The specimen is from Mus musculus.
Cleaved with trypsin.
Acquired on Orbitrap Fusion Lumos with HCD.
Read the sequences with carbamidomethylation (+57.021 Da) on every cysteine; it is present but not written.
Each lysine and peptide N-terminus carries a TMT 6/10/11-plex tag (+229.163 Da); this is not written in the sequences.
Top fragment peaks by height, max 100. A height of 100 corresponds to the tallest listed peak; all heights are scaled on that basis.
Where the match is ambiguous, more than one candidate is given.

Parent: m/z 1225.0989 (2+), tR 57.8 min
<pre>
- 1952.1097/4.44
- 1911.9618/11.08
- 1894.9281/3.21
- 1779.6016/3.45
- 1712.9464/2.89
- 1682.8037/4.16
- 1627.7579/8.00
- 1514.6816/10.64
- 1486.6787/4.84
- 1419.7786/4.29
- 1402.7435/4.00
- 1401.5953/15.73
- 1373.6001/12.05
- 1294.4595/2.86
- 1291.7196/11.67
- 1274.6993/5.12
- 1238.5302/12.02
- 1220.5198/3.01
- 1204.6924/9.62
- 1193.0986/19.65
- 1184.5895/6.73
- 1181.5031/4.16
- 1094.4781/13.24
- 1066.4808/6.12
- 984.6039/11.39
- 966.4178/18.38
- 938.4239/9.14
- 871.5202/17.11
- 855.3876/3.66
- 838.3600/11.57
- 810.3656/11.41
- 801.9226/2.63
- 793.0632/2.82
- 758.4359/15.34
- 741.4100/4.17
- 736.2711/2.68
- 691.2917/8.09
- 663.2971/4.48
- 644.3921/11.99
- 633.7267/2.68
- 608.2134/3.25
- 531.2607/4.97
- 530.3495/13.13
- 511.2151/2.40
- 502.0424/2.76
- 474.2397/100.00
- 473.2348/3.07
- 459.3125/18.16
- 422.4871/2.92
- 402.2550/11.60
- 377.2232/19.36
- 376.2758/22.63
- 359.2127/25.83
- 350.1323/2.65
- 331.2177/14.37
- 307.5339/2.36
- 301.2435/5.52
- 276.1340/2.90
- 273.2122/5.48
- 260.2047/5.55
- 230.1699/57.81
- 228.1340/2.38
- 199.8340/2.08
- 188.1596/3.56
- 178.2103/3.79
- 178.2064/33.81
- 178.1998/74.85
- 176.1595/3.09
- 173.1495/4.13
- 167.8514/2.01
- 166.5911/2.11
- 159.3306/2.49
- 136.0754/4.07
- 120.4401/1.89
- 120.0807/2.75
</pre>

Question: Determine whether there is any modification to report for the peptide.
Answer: Yes. Reportable: deamidation on N2 and oxidation on M16.

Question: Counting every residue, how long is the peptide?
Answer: 17 residues.

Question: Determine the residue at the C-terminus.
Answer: K, lysine.

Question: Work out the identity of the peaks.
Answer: imm F 120.0807 | imm Y 136.0754 | cleaved tag 230.1699 | a1 331.2177 | b1 359.2127 | y1 376.2758 | y2-CH4SO 459.3125 | b2 474.2397 | y3-CH4SO 530.3495 | b3 531.2607 | y4-CH4SO 644.3921 | a4 663.2971 | b4 691.2917 | y5-CH4SO 758.4359 | a5 810.3656 | b5 838.3600 | y6-CH4SO 871.5202 | a6 938.4239 | b6 966.4178 | y7-CH4SO 984.6039 | a7 1066.4808 | b7 1094.4781 | b8 1181.5031 | precursor-CH4SO++ 1193.0986 | y9-CH4SO 1204.6924 | b9-H2O 1220.5198 | b9 1238.5302 | y10-CH4SO 1291.7196 | a10 1373.6001 | b10 1401.5953 | y11-CH4SO 1419.7786 | a11 1486.6787 | b11 1514.6816 | b12 1627.7579 | y15-CH4SO 1911.9618

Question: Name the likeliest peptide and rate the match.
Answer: EN[+0.9840]GCFQQSGYLLNNAM[+15.9949]K, high, 99%

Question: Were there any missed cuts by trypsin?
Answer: None present.

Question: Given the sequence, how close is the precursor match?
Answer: The error is +0.5 ppm, given a calculated m/z of 1225.0982.

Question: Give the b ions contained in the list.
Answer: b1, b2, b3, b4, b5, b6, b7, b8, b9, b10, b11 and b12.

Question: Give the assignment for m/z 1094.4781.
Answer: m/z 1094.4781 is assigned as b7, that is, the first 7 residues (ENGCFQQ), charge 1+.